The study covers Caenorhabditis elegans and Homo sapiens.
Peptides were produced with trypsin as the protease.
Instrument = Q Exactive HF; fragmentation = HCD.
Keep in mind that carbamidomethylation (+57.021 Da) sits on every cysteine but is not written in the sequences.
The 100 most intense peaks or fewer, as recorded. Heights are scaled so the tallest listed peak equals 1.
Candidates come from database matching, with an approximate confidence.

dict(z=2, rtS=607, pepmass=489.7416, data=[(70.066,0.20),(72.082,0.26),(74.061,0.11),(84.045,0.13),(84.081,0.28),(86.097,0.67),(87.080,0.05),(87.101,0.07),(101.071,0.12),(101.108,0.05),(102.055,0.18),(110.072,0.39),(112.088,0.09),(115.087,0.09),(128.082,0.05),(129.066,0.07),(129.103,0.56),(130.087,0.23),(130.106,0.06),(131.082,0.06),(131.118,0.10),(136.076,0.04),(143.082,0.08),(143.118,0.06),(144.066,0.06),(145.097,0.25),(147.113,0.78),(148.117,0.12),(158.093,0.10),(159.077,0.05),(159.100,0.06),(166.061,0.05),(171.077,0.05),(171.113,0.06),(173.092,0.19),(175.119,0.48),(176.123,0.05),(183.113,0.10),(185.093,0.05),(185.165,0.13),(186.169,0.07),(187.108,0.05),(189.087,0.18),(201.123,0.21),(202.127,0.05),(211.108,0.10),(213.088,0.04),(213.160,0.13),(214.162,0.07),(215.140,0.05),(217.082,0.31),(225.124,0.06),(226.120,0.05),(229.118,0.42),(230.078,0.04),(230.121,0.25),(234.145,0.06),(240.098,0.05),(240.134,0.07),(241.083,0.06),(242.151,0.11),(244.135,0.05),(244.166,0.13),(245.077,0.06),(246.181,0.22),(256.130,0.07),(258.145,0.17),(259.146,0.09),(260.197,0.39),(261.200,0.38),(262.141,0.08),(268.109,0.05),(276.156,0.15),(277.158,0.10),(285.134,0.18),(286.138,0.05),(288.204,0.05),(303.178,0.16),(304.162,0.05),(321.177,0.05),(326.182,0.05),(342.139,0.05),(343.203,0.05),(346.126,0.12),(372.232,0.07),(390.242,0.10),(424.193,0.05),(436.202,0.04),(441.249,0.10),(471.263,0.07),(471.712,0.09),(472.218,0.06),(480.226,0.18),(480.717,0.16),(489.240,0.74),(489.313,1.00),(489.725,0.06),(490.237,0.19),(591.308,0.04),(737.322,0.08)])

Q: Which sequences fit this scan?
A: IQTAEDSSK, fairly confident

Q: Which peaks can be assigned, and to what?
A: 147.113 (y(1)+) | 86.097 (L/I immonium) | 129.103 (y(1)-H2O+) | 84.081 (K-NH3 immonium) | 130.087 (y(1)-NH3+) | 102.055 (E immonium) | 84.045 (E-H2O immonium) | 101.071 (Q immonium) | 148.117 (y(1)+ isotope) | 74.061 (T immonium) | 242.151 (b(2)+) | 737.322 (y(7)+) | 87.101 (L/I immonium isotope) | 225.124 (b(2)-NH3+) | 234.145 (y(2)+) | 130.106 (y(1)-H2O+ isotope) | 321.177 (y(3)+) | 343.203 (b(3)+) | 101.108 (K immonium) | 424.193 (y(8)-H2O++) | 436.202 (y(4)+)

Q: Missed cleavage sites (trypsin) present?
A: No.